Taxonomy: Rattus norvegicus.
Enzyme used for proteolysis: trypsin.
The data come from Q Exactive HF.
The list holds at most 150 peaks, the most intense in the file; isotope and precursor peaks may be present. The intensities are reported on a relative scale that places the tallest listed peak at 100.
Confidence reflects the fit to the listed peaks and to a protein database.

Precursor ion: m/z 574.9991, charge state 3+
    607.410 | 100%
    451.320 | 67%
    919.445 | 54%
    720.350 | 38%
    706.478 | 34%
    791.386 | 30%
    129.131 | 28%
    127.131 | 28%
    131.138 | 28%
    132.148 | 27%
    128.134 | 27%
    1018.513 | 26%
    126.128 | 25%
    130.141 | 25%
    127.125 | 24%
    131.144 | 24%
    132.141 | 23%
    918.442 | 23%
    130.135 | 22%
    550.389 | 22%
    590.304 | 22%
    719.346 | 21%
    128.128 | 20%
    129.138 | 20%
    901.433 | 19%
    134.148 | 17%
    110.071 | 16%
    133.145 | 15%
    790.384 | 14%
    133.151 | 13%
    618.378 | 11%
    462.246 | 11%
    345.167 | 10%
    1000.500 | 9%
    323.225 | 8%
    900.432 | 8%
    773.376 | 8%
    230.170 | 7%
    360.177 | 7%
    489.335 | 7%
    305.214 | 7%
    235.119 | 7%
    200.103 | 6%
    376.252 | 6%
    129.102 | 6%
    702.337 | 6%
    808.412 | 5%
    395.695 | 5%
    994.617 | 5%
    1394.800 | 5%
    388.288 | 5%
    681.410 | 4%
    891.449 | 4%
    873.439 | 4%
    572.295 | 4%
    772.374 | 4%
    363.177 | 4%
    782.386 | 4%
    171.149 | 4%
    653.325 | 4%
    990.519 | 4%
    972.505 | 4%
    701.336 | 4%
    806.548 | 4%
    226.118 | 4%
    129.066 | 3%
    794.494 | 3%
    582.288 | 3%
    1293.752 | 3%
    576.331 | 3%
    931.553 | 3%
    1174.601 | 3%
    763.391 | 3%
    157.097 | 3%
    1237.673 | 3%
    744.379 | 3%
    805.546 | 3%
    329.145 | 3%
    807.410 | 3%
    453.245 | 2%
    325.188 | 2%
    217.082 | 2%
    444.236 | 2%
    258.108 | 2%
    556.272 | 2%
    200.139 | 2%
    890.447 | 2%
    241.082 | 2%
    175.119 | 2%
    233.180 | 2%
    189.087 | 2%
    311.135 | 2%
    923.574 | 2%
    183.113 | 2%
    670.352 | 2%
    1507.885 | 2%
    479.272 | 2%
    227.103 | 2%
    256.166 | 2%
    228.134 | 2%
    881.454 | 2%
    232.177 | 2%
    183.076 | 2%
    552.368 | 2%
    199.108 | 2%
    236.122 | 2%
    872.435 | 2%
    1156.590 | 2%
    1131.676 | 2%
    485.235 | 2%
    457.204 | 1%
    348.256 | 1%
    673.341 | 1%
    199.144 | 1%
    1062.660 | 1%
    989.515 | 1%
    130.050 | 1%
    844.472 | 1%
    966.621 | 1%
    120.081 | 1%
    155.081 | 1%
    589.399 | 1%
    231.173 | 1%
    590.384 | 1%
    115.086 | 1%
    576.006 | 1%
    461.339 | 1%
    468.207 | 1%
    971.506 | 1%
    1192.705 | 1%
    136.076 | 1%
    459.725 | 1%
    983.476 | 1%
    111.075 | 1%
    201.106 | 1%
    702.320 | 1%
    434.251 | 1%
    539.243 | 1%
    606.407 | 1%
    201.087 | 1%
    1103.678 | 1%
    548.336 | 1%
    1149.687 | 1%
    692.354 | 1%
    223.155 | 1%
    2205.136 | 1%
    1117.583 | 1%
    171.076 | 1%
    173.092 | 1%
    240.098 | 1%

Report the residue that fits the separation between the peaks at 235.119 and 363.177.
Delta = 128.058; match: glutamine (Q) (residue mass 128.059).

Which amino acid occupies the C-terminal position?
K (lysine).

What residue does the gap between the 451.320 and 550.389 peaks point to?
The step is 99.069; valine (V) has residue mass 99.068 and matches it.

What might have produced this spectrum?
  HPQVQEAQVVGVK(tmtpro): secure, 99%

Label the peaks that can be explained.
110.071 imm. H, 111.075 imm. H iso1, 126.128 tag reporter, 127.125 tag reporter, 127.131 tag reporter, 128.128 tag reporter, 128.134 tag reporter, 129.102 internal VG-CO, 129.131 tag reporter, 129.138 tag reporter, 130.135 tag reporter, 130.141 tag reporter, 131.138 tag reporter, 131.144 tag reporter, 132.141 tag reporter, 132.148 tag reporter, 133.145 tag reporter, 133.151 tag reporter, 134.148 tag reporter, 157.097 internal VG, 171.149 internal VV-CO, 173.092 internal EA-CO, 183.076 internal EA-H2O, 199.144 internal VV, 200.103 internal AQ, 200.139 internal QV-CO, 201.087 internal EA, 201.106 internal AQ iso1, 226.118 internal PQ, 228.134 internal QV, 235.119 b(2), 236.122 b(2) iso1, 240.098 internal QE-H2O, 256.166 internal VVG, 258.108 internal QE, 305.214 tag ion, 311.135 internal QEA-H2O, 325.188 internal PQV, 329.145 internal QEA, 345.167 b(3)-H2O, 360.177 b(6)²⁺, 363.177 b(3), 395.695 b(7)²⁺, 434.251 a(4), 444.236 b(4)-H2O, 451.320 y(1), 453.245 internal PQVQ, 457.204 internal QEAQ, 459.725 b(8)²⁺, 462.246 b(4), 485.235 internal QVQE, 550.389 y(2), 572.295 b(5)-H2O, 582.288 internal PQVQE, 589.399 y(3)-H2O, 590.304 b(5), 590.384 y(3)-NH3, 607.410 y(3), 653.325 internal PQVQEA, 701.336 b(6)-H2O, 702.320 b(6)-NH3, 706.478 y(4), 719.346 b(6), 772.374 b(7)-H2O, 790.384 b(7), 805.546 y(5), 890.447 a(8), 900.432 b(8)-H2O, 918.442 b(8)

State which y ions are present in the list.
y1, y2, y3, y4 and y5.

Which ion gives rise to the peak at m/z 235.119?
Peak m/z 235.119 -> b(2): the first 2 residues (HP), charge 1+.

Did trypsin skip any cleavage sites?
None.

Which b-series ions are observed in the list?
b2, b3, b4, b5, b6, b7 and b8.